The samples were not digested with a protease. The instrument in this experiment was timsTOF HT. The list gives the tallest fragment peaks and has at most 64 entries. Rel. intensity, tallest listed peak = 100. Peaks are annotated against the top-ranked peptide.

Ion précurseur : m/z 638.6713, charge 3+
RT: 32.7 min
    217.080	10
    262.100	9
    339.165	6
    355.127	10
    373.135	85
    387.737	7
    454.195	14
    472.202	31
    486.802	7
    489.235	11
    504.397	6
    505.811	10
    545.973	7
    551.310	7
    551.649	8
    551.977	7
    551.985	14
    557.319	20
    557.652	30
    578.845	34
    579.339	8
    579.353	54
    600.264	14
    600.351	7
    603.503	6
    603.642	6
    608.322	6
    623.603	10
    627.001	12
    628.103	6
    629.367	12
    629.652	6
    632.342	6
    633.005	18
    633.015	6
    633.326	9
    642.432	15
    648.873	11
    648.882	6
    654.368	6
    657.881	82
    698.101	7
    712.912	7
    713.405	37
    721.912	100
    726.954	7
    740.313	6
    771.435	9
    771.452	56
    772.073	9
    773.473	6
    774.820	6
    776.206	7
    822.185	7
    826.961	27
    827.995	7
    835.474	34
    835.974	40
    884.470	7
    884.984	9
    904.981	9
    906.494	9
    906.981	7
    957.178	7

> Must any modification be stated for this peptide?
No reportable modification.

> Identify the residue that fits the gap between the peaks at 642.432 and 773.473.
Here the gap is 131.041, a match for methionine (M) with its residue mass of 131.040.

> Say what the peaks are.
y5 (642.432); y6 (773.473); y8++ (486.802); y10++ (578.845); y11++ (629.367); y12++ (657.881); y13++ (721.912); y14++ (771.452); y15++ (835.474); y15+++ (557.319); b3 (373.135); b4 (472.202); b5 (600.264); b16++ (884.470); y12-H2O++ (648.873); y13-H2O++ (712.912); y13-NH3++ (713.405); y15-NH3++ (826.961); b3-H2O (355.127); b4-H2O (454.195); b7-H2O (740.313); a2 (217.080); parent-NH3+++ (633.005); y15+++ 13C (557.652); y15++ 13C (835.974)

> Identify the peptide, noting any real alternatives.
  DEQVQGTPSKAMLRLLQ	0.99